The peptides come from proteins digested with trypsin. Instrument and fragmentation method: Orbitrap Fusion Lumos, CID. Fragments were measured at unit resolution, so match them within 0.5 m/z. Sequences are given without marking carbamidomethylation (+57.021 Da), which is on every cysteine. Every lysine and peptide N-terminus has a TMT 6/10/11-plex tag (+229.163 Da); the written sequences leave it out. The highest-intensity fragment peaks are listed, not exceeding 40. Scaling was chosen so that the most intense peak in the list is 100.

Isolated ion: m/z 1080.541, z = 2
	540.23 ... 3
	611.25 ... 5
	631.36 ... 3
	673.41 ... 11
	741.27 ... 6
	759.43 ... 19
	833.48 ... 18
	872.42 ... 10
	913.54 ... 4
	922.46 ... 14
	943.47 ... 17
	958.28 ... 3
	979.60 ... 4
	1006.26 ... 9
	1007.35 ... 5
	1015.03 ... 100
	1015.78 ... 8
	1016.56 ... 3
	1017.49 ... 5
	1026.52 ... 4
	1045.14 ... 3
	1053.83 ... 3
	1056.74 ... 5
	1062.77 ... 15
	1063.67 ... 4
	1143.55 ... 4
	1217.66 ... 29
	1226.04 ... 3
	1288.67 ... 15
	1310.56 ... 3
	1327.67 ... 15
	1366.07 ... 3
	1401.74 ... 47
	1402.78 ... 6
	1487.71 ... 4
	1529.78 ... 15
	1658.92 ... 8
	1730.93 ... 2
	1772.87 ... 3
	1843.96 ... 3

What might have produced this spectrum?
ISDQCPSSLAIQENANAL
Match confidence: 99%
Other contenders: none

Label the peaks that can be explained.
y6 (631.36) | y7 (759.43) | y8 (872.42) | y9 (943.47) | y10 (1056.74) | y11 (1143.55) | y13 (1327.67) | y14 (1487.71) | y16 (1730.93) | b4 (673.41) | b5 (833.48) | b7 (1017.49) | b9 (1217.66) | b10 (1288.67) | b11 (1401.74) | b12 (1529.78) | b13 (1658.92) | b14 (1772.87) | b15 (1843.96) | b6-NH3 (913.54) | b11+i (1402.78)

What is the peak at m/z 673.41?
m/z 673.41 is b4: the first 4 residues (ISDQ), charge 1+.

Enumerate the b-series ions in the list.
b4, b5, b7, b9, b10, b11, b12, b13, b14 and b15.

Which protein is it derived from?
Fructose-bisphosphate aldolase B (Aldob, P00884), residues 154 to 171.

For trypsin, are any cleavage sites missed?
There are none.